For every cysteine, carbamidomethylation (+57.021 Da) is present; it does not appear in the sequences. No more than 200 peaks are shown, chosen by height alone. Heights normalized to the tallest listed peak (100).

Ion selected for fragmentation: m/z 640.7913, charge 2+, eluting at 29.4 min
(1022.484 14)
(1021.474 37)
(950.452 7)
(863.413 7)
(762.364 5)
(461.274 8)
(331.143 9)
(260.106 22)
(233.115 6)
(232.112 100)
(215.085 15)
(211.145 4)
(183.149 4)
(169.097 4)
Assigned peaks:
mz,ion
461.274,y4
762.364,y7
863.413,y8
950.452,y9
1021.474,y10
260.106,b2
331.143,b3
232.112,a2
233.115,a2 13C
1022.484,y10 13C
Leading candidate: CVASTDADSNLK
Posterior probability: 90%
Modifications: only the fixed ones; Molecular formula: C50H85N15O22S; Share of listed intensity explained: 89%; Cleavages seen: 5 of 11; Measured neutral mass: 1279.568 Da

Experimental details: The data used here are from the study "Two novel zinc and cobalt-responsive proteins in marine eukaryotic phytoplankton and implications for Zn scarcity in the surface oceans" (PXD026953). Sample conditions: organism: Thalassiosira pseudonana; strain: CCMP1335; material: whole cells; treatment: cobalt added (no zinc); time: log phase; medium: EDTA-buffered trace metal seawater medium. Protease for the digest: trypsin. Acquisition instrument: Q Exactive.